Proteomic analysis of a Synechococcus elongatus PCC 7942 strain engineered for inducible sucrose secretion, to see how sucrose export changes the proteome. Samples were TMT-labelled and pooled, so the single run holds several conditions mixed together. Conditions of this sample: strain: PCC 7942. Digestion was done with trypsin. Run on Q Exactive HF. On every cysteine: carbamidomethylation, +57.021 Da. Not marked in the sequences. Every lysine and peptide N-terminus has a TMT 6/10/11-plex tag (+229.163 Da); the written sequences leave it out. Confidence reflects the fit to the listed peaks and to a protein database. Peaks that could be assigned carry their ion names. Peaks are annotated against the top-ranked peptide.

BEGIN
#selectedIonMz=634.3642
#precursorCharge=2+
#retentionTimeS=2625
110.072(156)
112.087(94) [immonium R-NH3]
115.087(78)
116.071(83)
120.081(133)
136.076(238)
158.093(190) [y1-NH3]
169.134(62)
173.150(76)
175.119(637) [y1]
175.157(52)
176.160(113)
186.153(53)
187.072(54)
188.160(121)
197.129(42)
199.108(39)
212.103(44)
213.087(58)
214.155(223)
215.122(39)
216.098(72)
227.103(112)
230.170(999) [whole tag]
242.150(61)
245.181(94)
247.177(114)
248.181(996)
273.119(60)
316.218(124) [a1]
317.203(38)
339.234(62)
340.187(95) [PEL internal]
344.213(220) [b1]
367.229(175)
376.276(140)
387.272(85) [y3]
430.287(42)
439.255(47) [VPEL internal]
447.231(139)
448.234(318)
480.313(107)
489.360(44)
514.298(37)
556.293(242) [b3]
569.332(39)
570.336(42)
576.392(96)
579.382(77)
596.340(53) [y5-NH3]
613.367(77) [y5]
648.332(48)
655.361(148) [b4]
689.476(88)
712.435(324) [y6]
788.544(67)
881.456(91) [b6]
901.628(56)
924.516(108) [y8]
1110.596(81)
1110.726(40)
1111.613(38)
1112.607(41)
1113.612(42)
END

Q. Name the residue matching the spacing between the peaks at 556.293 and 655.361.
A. Here the gap is 99.068, a match for valine (V) with its residue mass of 99.068.

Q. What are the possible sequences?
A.
1) NPDVPELVR (0.99)
Probably mixed in: HLVLSLK (2+), giving 376.276 (y1), 480.313 (b2), 489.360 (y2), 576.392 (y3), 579.382 (b3), 689.476 (y4), 788.544 (y5), 901.628 (y6)